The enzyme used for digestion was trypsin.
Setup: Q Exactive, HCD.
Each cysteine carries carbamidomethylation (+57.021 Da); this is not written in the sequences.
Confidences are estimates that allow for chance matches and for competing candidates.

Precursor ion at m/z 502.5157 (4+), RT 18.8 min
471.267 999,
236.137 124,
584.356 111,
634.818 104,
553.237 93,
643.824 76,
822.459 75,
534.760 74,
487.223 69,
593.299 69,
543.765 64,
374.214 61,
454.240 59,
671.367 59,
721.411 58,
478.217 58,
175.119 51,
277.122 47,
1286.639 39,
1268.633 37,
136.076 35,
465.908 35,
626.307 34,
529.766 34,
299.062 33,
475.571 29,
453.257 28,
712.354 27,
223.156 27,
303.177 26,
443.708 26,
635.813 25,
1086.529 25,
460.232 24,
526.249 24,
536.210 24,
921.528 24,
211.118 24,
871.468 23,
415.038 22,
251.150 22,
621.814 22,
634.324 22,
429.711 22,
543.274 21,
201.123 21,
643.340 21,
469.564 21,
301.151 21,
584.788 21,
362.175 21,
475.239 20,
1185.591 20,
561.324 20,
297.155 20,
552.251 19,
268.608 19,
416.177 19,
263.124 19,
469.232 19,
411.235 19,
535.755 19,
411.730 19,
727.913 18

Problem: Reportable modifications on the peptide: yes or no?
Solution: Yes, the peptide carries deamidation on N3 and deamidation on N4.

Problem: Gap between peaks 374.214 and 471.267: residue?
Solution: Taking the difference yields 97.053, in agreement with proline (P), residue mass 97.053.

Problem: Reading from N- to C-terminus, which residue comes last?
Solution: The residue is arginine (R).

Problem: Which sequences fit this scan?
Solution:
#1 KGN[Deamidated]N[Deamidated]HLGYSLVTHIPAGAR: 0.98

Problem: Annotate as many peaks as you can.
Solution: 175.119 (y1), 303.177 (y3), 374.214 (y4), 471.267 (y5), 236.137 (y5^2), 584.356 (y6), 721.411 (y7), 822.459 (y8), 411.730 (y8^2), 921.528 (y9), 561.324 (y11^2), 671.367 (y13^2), 727.913 (y14^2), 301.151 (b3), 416.177 (b4), 553.237 (b5), 277.122 (b5^2), 362.175 (b7^2), 443.708 (b8^2), 487.223 (b9^2), 1086.529 (b10), 543.765 (b10^2), 1185.591 (b11), 593.299 (b11^2), 1286.639 (b12), 643.824 (b12^2), 712.354 (b13^2), 475.239 (b13^3), 454.240 (y5-17), 536.210 (b5-17), 268.608 (b5-17^2), 478.217 (b9-18^2), 534.760 (b10-18^2), 584.788 (b11-17^2), 1268.633 (b12-18), 634.818 (b12-18^2), 201.123 (internal SL), 223.156 (internal HL-28), 251.150 (internal HL), 297.155 (internal PAGA), 136.076 (immonium Y), 475.571 (b13^3+i)